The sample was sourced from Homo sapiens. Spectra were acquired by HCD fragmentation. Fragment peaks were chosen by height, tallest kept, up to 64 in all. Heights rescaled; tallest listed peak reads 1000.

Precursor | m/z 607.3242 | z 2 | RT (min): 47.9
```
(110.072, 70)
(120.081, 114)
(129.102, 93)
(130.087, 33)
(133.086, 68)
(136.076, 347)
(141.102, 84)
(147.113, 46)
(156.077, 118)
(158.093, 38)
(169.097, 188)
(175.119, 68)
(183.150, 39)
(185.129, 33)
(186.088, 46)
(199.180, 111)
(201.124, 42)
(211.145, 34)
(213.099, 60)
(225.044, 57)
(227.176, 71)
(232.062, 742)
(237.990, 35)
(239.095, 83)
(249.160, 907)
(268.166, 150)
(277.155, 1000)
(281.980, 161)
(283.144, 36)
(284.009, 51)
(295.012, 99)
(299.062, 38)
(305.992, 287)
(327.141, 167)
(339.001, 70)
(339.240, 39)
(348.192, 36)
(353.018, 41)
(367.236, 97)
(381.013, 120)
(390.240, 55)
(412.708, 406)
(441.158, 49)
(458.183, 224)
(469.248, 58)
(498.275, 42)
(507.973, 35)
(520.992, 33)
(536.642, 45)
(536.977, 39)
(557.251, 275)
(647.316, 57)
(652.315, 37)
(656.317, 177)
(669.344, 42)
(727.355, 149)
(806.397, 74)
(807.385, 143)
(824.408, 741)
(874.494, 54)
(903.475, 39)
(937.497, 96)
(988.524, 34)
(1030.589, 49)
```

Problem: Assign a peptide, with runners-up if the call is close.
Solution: LYLPAVVMNGH
Assignment confidence: very high, 99%

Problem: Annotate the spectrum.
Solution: 110.072 imm(H) | 136.076 imm(Y) | 141.102 PA-CO internal | 156.077 y1 | 169.097 PA internal | 183.150 LP-CO internal | 211.145 LP internal | 213.099 y2 | 249.160 a2 | 268.166 PAV internal | 277.155 b2 | 327.141 y3 | 367.236 PAVV internal | 390.240 b3 | 412.708 y8²⁺ | 441.158 y4-NH3 | 458.183 y4 | 469.248 y9²⁺ | 498.275 PAVVM internal | 557.251 y5 | 656.317 y6 | 727.355 y7 | 807.385 y8-NH3 | 824.408 y8 | 937.497 y9